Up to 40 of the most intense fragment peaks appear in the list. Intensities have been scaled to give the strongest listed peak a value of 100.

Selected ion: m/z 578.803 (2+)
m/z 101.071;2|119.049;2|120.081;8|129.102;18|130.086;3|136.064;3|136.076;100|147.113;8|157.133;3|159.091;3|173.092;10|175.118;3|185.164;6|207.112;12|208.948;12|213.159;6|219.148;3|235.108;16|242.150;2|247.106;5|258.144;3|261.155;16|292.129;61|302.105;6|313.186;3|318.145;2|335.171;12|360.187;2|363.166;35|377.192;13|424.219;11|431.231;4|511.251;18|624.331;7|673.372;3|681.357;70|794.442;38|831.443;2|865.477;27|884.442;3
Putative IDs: {"GAYAIGLSYNK": "99%"}
Elemental formula: C53H81N13O16; Share of listed intensity explained: 81%; Taxon: Liquorilactobacillus nagelii
Ion assignments: 136.076 [imm Y] | 681.357 [y6] | 292.129 [b3] | 794.442 [y7] | 363.166 [b4] | 865.477 [y8] | 511.251 [y4] | 129.102 [y1-H2O] | 261.155 [y2] | 235.108 [int(AY)] | 207.112 [int(AY-CO)] | 335.171 [a4] | 424.219 [y3] | 147.113 [y1] | 624.331 [y5] | 130.086 [y1-NH3] | 258.144 [int(GLS)] | 242.150 [int(AIG)] | 101.071 [a2]

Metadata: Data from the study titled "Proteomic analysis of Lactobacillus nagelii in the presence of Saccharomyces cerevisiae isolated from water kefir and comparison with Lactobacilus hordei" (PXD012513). Sample conditions: organism: Liquorilactobacillus hordei; strain: TMW 1.1822; material: whole culture cells; treatment: none (single culture); time: 10 hour; medium: water kefir medium. The peptides result from digestion with trypsin. Fragmentation was carried out by HCD, with Q Exactive HF as the instrument.